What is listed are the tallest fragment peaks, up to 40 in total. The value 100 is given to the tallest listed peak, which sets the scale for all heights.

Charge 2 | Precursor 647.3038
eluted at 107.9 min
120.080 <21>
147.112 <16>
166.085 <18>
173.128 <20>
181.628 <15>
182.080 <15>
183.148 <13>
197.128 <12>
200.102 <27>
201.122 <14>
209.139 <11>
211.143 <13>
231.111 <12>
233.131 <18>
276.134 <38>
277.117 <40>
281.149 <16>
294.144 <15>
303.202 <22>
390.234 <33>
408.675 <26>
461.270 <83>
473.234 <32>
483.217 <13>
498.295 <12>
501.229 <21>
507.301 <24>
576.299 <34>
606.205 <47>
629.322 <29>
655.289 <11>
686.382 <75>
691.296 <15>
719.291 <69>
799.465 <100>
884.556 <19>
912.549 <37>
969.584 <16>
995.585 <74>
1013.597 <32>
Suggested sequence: M[+15.9949]IDDDLPLAQF, high, 85%; something unlisted, very low, 15%
PTMs: oxidation on M1 | Molecular formula: C57H88N12O20S | Precursor error: -2.2 ppm | Explained intensity: 26% | Bond coverage: 4 of 10 | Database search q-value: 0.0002 | Observed mass: 1292.593 Da | Peptide ends: one end was not made by the enzyme
Fragment assignments:
120.080 <21> [immonium F]
147.112 <16> [?]
166.085 <18> [y1]
173.128 <20> [?]
181.628 <15> [?]
182.080 <15> [?]
183.148 <13> [?]
197.128 <12> [b2-CH4SO]
200.102 <27> [?]
201.122 <14> [?]
209.139 <11> [?]
211.143 <13> [?]
231.111 <12> [?]
233.131 <18> [a2]
276.134 <38> [y2-H2O]
277.117 <40> [y2-NH3]
281.149 <16> [?]
294.144 <15> [y2]
303.202 <22> [?]
390.234 <33> [?]
408.675 <26> [?]
461.270 <83> [?]
473.234 <32> [?]
483.217 <13> [?]
498.295 <12> [?]
501.229 <21> [?]
507.301 <24> [?]
576.299 <34> [?]
606.205 <47> [b5]
629.322 <29> [?]
655.289 <11> [b6-CH4SO]
686.382 <75> [?]
691.296 <15> [a6]
719.291 <69> [b6]
799.465 <100> [?]
884.556 <19> [?]
912.549 <37> [?]
969.584 <16> [?]
995.585 <74> [?]
1013.597 <32> [?]

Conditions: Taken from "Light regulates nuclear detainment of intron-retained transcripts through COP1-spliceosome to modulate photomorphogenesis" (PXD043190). The sample is from Arabidopsis thaliana. The protein sample was treated with trypsin for digestion. MS instrument: Orbitrap Fusion | fragmentation: HCD.